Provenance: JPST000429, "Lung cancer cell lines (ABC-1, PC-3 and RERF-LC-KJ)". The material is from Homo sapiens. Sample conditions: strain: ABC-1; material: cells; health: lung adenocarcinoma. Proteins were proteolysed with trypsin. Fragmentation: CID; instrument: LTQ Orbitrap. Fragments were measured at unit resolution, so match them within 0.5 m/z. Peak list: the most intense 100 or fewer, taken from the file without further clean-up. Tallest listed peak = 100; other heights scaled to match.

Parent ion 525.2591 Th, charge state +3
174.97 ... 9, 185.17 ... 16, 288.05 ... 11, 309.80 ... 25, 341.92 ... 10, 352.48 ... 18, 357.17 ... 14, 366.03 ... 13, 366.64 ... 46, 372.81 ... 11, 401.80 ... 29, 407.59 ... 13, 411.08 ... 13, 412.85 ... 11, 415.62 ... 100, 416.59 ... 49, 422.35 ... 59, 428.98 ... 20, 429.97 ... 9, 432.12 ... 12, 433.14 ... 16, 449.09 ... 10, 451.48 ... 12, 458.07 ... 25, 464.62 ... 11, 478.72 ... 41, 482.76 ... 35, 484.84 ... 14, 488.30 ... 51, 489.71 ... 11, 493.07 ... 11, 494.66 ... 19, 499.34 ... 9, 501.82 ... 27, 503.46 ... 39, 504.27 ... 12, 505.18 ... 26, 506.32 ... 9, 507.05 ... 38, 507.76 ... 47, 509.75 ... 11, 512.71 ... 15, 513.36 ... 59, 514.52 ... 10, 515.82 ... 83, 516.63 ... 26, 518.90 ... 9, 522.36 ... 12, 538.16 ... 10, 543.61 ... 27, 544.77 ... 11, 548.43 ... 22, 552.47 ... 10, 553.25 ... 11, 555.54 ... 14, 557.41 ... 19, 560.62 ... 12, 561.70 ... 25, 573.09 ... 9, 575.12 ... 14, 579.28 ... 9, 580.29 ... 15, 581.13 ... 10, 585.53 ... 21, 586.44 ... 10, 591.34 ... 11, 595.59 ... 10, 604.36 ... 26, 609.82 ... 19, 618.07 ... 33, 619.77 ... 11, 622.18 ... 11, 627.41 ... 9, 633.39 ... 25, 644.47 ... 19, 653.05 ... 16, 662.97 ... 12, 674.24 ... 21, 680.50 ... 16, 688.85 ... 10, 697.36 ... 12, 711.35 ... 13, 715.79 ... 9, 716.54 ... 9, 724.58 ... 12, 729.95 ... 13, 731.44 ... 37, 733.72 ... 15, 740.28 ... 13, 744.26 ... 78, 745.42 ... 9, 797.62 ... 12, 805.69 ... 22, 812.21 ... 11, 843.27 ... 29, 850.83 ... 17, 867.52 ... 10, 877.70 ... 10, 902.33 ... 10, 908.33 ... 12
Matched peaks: 843.27 [y7], 422.35 [y7 2+], 478.72 [y8 2+], 507.76 [y9 2+], 432.12 [b4], 618.07 [b6], 731.44 [b7], 366.64 [b7 2+]
Proposed sequence: VNM[Oxidation]AEGIIHDTETK, high
PTMs: oxidation on M3
Elemental formula: C65H108N18O25S
Share of listed intensity explained: 15%
Backbone bonds with an ion: 4 of 13
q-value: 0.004
Precursor neutral mass: 1572.755 Da